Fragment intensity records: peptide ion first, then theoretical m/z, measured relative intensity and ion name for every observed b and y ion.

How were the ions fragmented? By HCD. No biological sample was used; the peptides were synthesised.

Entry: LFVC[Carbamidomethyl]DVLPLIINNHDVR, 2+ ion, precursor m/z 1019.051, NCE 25
175.119 24 y1
261.160 71 b2
274.187 89 y2
360.228 39 b3
389.214 20 y3
520.259 27 b4
526.273 35 y4
595.836 30 y10²⁺
635.286 106 b5
640.316 17 y5
652.378 19 y11²⁺
701.912 16 y12²⁺
734.354 227 b6
754.359 96 y6
759.425 8 y13²⁺
839.441 106 y14²⁺
847.438 204 b7
867.443 143 y7
888.975 132 y15²⁺
944.491 14 b8
962.509 21 y16²⁺
980.527 64 y8
1057.575 33 b9
1093.611 25 y9
1170.659 39 b10
1190.664 999 y10
1283.743 14 b11
1303.748 249 y11
1402.817 57 y12
1517.844 52 y13
1648.888 6 b14
1677.874 49 y14
1763.915 39 b15
1776.943 9 y15
1862.983 10 b16

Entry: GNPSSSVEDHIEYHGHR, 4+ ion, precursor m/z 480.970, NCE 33
172.072 906 b2
175.119 803 y1
253.633 220 y4²⁺
269.124 48 b3
312.178 166 y2
335.164 322 y5²⁺
350.174 120 y8³⁺
369.199 925 y3
388.516 206 y9³⁺
399.686 66 y6²⁺
431.530 60 y10³⁺
456.228 336 y7²⁺
464.553 247 y11³⁺
493.564 310 y12³⁺
506.258 475 y4
522.575 341 y13³⁺
524.757 835 y8²⁺
551.585 322 y14³⁺
582.271 575 y9²⁺
583.936 329 y15³⁺
629.289 84 b7
646.792 817 y10²⁺
669.322 458 y5
696.326 738 y11²⁺
739.842 999 y12²⁺
783.358 650 y13²⁺
798.364 962 y6
826.874 999 y14²⁺
911.448 355 y7
1048.507 123 y8
1163.534 102 y9
1292.577 62 y10

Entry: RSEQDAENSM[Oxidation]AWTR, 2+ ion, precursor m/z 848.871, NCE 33
175.119 425 y1
276.167 93 y2
373.183 177 b3
462.246 62 y3
501.242 60 b4
509.215 69 b9²⁺
533.283 109 y4
616.269 999 b5
687.306 74 b6
767.350 57 y6
930.391 76 b8
1081.473 228 y9
1235.496 76 b11
1522.623 67 b13

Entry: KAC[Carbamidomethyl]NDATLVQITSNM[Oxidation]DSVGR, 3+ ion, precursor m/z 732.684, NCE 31
175.119 78 y1
200.139 11 b2
232.140 221 y2
331.209 75 y3
381.166 72 b7²⁺
397.677 43 y7²⁺
418.241 246 y4
437.708 94 b8²⁺
441.193 69 y8²⁺
487.242 124 b9²⁺
491.717 61 y9²⁺
533.268 137 y5
548.259 37 y10²⁺
551.271 52 b10²⁺
589.240 68 b5
607.814 31 b11²⁺
612.288 25 y11²⁺
658.337 34 b12²⁺
660.277 95 b6
680.303 135 y6
761.325 419 b7
794.346 188 y7
832.393 29 b15²⁺
874.409 999 b8
881.378 464 y8
973.477 394 b9
982.426 733 y9
1095.510 271 y10
1101.536 305 b10
1214.620 54 b11
1223.568 179 y11